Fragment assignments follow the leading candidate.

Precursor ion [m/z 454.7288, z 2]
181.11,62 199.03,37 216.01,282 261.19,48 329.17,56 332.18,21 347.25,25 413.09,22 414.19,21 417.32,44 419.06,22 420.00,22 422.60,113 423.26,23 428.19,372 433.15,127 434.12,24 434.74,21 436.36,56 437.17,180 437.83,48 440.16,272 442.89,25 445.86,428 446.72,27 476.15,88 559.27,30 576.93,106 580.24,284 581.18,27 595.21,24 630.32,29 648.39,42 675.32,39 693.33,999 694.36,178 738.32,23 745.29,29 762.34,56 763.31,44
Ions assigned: 693.33 (y6); 445.86 (precursor-18^2+); 580.24 (y5); 216.01 (b2); 694.36 (y6 13C); 433.15 (y4); 476.15 (b4); 762.34 (b7); 329.17 (b3); 261.19 (y2); 648.39 (b6); 675.32 (y6-18); 199.03 (b2-17); 559.27 (b5-18); 630.32 (b6-18); 745.29 (b7-17); 581.18 (y5 13C); 347.25 (y6^2+); 434.12 (y4 13C); 332.18 (y3)
Peptide call: SQLM(ox)TANK
Estimated confidence: secure, 99%
Formula: C36H65N11O14S | Calculated mass: 907.4433 Da | Intensity explained: 65% | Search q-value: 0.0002 | From protein: Small ribosomal subunit protein bS20 (rpsT, A6QHC8) | Position in protein: 76-83 | Protein's organism: Staphylococcus aureus | Neutral mass: 907.443 Da

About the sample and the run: Species: Staphylococcus aureus subsp. aureus str. Newman. Recorded for this sample: strain: Newman; material: cells; medium: chemically defined medium without methionine; treatment: methionine addition after methionine deprivation; dose: 10 mM methionine; time: 60 min after methionine addition; method: Orbitrap Elite, label-free. The digesting enzyme was trypsin. Precursor fragmentation: CID. MS2 resolution: low (0.5 m/z tolerance).